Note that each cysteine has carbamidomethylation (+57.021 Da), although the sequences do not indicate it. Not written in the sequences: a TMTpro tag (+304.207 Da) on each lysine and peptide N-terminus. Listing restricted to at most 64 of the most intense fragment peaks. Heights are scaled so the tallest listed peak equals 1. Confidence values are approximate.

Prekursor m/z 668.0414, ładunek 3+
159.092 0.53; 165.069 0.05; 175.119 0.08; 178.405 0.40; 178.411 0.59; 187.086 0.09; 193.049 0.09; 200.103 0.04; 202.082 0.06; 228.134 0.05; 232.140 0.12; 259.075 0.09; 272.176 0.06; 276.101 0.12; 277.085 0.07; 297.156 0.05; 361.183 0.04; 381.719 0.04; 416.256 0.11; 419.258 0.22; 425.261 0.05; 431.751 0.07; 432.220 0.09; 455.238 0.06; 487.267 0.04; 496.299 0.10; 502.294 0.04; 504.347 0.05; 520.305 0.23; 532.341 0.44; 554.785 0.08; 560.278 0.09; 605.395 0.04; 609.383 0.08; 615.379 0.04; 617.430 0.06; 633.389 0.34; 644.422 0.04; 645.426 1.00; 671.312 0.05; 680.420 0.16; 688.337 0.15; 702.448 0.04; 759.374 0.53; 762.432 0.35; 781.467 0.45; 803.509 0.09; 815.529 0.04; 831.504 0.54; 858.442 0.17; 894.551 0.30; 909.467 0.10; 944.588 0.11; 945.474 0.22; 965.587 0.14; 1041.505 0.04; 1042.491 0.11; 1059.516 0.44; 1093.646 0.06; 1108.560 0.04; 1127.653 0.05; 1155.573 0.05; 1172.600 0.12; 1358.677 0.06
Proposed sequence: NTIEM(ox)QAITALAHLR
Reliability: almost certain, 99%
Intensity explained: 28%; Bonds covered: 13 of 14; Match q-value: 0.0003; Neutral mass: 2001.102 Da; Residues the ladder does not order: H13-L14
Peak identities:
159.092 0.53 unknown; 165.069 0.05 unknown; 175.119 0.08 y1; 178.405 0.40 unknown; 178.411 0.59 unknown; 187.086 0.09 unknown; 193.049 0.09 unknown; 200.103 0.04 unknown; 202.082 0.06 unknown; 228.134 0.05 unknown; 232.140 0.12 unknown; 259.075 0.09 unknown; 272.176 0.06 unknown; 276.101 0.12 unknown; 277.085 0.07 unknown; 297.156 0.05 unknown; 361.183 0.04 unknown; 381.719 0.04 unknown; 416.256 0.11 unknown; 419.258 0.22 b1; 425.261 0.05 y3; 431.751 0.07 unknown; 432.220 0.09 unknown; 455.238 0.06 unknown; 487.267 0.04 unknown; 496.299 0.10 y4; 502.294 0.04 b2-H2O; 504.347 0.05 unknown; 520.305 0.23 b2; 532.341 0.44 unknown; 554.785 0.08 unknown; 560.278 0.09 unknown; 605.395 0.04 a3; 609.383 0.08 y5; 615.379 0.04 b3-H2O; 617.430 0.06 unknown; 633.389 0.34 b3; 644.422 0.04 unknown; 645.426 1.00 unknown; 671.312 0.05 unknown; 680.420 0.16 y6; 688.337 0.15 unknown; 702.448 0.04 unknown; 759.374 0.53 unknown; 762.432 0.35 b4; 781.467 0.45 y7; 803.509 0.09 unknown; 815.529 0.04 unknown; 831.504 0.54 unknown; 858.442 0.17 unknown; 894.551 0.30 y8; 909.467 0.10 b5; 944.588 0.11 unknown; 945.474 0.22 unknown; 965.587 0.14 y9; 1041.505 0.04 unknown; 1042.491 0.11 unknown; 1059.516 0.44 unknown; 1093.646 0.06 y10; 1108.560 0.04 b7; 1127.653 0.05 unknown; 1155.573 0.05 unknown; 1172.600 0.12 unknown; 1358.677 0.06 unknown
Likely also present: NLLWINSVAQQAEGR, 3+, precursor 668.37. Ions: y2 232.140, y3 361.183, y4 432.220, b2 532.341, y5 560.278, b3 645.426, y6 688.337, y7 759.374, b4 831.504, y8 858.442, b5 944.588, y9 945.474, y10 1059.516, y11 1172.600, y12 1358.677

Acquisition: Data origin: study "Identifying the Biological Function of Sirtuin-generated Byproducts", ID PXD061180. Species sampled: Homo sapiens. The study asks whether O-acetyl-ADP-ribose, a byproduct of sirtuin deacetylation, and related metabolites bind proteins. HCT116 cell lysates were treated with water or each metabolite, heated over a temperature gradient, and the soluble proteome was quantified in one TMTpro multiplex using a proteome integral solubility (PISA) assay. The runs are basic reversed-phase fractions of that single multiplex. Sample details: strain: HCT116; material: cell lysate; extract: soluble fraction after 48-58 °C heat gradient; multiplexed treatments: water control, O-acetyl-ADP-ribose, ADP-ribose, nicotinamide, NAD, AMP (1 mM each). The peptides result from digestion with trypsin. Fragmentation: HCD; instrument: Orbitrap Fusion Lumos.